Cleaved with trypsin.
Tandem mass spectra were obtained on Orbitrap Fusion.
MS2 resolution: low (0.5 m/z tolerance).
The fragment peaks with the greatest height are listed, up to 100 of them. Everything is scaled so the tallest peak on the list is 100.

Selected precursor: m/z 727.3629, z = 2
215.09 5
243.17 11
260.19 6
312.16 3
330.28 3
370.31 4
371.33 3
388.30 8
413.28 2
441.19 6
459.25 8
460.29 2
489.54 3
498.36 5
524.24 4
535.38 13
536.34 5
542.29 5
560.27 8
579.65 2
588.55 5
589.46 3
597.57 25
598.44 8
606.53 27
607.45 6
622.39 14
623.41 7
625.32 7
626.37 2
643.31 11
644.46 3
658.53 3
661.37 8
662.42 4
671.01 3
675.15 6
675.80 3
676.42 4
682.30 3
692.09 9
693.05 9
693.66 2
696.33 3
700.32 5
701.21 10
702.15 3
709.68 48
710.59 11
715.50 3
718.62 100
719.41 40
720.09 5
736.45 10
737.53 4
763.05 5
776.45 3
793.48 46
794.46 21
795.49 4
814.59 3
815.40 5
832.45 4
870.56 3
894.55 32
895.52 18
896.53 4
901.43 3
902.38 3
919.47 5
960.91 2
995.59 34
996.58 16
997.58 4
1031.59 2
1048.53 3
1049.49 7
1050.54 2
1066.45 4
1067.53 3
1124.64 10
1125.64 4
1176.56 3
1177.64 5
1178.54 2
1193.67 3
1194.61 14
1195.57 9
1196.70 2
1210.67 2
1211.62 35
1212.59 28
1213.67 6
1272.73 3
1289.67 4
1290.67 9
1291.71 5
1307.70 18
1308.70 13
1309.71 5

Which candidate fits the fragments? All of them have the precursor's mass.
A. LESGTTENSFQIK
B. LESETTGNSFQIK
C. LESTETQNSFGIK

B, peptide LESETTGNSFQIK.

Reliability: 99%
Identified fragments:
718.62 → precursor-H2O^2
793.48 → y7
1211.62 → y11
995.59 → y9
894.55 → y8
1212.59 → y11 iso1
606.53 → y11^2
597.57 → y11-H2O^2
794.46 → y7 iso1
895.52 → y8 iso1
1307.70 → b12
996.58 → y9 iso1
622.39 → y5
1194.61 → b11
535.38 → y4
1308.70 → b12 iso1
643.31 → b6-H2O
243.17 → b2
736.45 → y6
1124.64 → y10
1195.57 → b11 iso1
1290.67 → b12-NH3
661.37 → b6
459.25 → b4
388.30 → y3
560.27 → b5
623.41 → y5 iso1
1049.49 → b10-NH3
441.19 → b4-H2O
260.19 → y2
1291.71 → b12-NH3 iso1
700.32 → b7-H2O
919.47 → b9
536.34 → y4 iso1
1177.64 → b11-NH3
498.36 → y9^2
542.29 → b5-H2O
815.40 → b8-NH3
1289.67 → b12-H2O
1125.64 → y10 iso1
370.31 → y3-H2O
832.45 → b8
737.53 → y6 iso1
662.42 → b6 iso1
1066.45 → b10
901.43 → b9-H2O
644.46 → b6-H2O iso1
1176.56 → b11-H2O
330.28 → b3
776.45 → y7-NH3
1048.53 → b10-H2O
1193.67 → y11-H2O
1067.53 → b10 iso1
312.16 → b3-H2O
1050.54 → b10-NH3 iso1
460.29 → b4 iso1
1178.54 → b11-NH3 iso1